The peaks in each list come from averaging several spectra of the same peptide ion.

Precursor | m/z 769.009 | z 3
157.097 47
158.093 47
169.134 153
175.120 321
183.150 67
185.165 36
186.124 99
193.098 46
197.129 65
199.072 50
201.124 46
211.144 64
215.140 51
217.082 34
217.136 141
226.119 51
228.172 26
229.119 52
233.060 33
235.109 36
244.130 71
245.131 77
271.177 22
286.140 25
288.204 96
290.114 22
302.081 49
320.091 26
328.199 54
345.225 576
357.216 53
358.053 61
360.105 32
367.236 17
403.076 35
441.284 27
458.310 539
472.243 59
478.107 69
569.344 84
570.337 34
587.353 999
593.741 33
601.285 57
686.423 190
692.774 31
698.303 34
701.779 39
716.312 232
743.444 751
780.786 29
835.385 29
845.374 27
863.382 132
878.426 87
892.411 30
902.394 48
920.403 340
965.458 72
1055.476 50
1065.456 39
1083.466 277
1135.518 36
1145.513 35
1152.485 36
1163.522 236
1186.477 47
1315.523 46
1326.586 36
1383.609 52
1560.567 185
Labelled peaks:
- GV internal, 157.097
- y(1)-NH3, 158.093
- y(1), 175.120
- ES-H2O internal, 199.072
- VE-CO internal, 201.124
- b(2)-NH3, 211.144
- ES internal, 217.082
- b(2), 228.172
- VE internal, 229.119
- y(2)-NH3, 271.177
- GVE internal, 286.140
- y(2), 288.204
- ESC-H2O internal, 302.081
- ESC internal, 320.091
- y(3)-NH3, 328.199
- y(3), 345.225
- b(3), 357.216
- DED internal, 360.105
- y(4)-NH3, 441.284
- y(4), 458.310
- b(4), 472.243
- y(5)-H2O, 569.344
- y(5), 587.353
- b(5), 601.285
- y(6), 686.423
- b(6)-H2O, 698.303
- b(6), 716.312
- y(7), 743.444
- a(7), 835.385
- b(7)-H2O, 845.374
- b(7), 863.382
- a(8), 892.411
- b(8)-H2O, 902.394
- b(8), 920.403
- a(9), 1055.476
- b(9)-H2O, 1065.456
- b(9), 1083.466
ID: KVEDEDFGYC[Carbamidomethyl]ESCGVEIGIR
Confidence in the match: 99%
Mods: carbamidomethylation on C10
Elemental formula: C97H149N25O36S2
Calculated monoisotopic mass: 2304.0038 Da
Intensity explained: 72%
Protein: RNA polymerase-binding transcription factor DksA (dksA, P0ABS1)
Position in protein: 105-124

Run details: The biological source of the sample is Escherichia coli. Frag. method: HCD.